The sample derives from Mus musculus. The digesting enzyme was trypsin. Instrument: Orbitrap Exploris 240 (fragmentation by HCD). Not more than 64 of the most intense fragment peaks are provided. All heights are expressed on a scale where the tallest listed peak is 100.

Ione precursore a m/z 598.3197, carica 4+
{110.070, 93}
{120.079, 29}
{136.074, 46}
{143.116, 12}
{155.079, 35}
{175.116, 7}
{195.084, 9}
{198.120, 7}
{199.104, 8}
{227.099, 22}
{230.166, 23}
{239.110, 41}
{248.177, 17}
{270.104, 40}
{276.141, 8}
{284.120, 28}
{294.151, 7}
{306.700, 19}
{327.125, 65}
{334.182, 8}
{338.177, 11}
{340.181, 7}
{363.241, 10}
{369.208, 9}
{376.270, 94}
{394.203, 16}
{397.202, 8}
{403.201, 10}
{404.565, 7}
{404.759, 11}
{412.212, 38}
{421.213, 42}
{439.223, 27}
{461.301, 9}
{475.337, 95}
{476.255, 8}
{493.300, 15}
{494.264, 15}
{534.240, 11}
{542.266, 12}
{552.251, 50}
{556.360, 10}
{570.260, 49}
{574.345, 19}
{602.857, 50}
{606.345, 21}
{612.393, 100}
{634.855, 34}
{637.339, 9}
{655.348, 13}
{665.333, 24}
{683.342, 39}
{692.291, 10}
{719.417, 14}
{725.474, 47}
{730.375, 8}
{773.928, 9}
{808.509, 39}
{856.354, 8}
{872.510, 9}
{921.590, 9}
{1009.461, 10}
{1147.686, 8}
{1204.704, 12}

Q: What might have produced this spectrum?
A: HTVTMIPGDGIGPELM(+15.99)LHVK(+229.16)
P(correct): 0.99

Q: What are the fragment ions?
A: 612.393 [y3]; 475.337 [y2]; 376.270 [y1]; 110.070 [imm(H)]; 327.125 [PGDG internal]; 602.857 [y9-CH4SO(2+)]; 552.251 [b5-H2O]; 570.260 [b5]; 725.474 [y4]; 421.213 [b4-H2O]; 239.110 [b2]; 270.104 [PGD internal]; 683.342 [b6]; 808.509 [y5-CH4SO]; 155.079 [PG internal]; 634.855 [y9(2+)]; 284.120 [GPE internal]; 439.223 [b4]; 665.333 [b6-H2O]; 230.166 [intact tag]; 227.099 [PE internal]; 606.345 [y8(2+)]; 306.700 [y3(2+)]; 574.345 [y8-CH4SO(2+)]; 493.300 [y6(2+)]; 655.348 [a6]; 1204.704 [y9-CH4SO]; 542.266 [a5]; 338.177 [b3]; 1009.461 [b10]; 363.241 [y4(2+)]; 921.590 [y6-CH4SO]; 872.510 [y5]; 461.301 [y6-CH4SO(2+)]; 199.104 [PE-CO internal]; 1147.686 [y8-CH4SO]; 397.202 [IGPE internal]; 340.181 [PEL internal]; 404.565 [y8(3+)]

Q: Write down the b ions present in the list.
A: b2, b3, b4, b5, b6 and b10.

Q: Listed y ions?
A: y1, y2, y3, y4, y5, y6, y8 and y9.

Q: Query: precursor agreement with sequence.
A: m/z (calc) = 598.3248; error = -8.5 ppm.

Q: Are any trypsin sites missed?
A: Count: 0.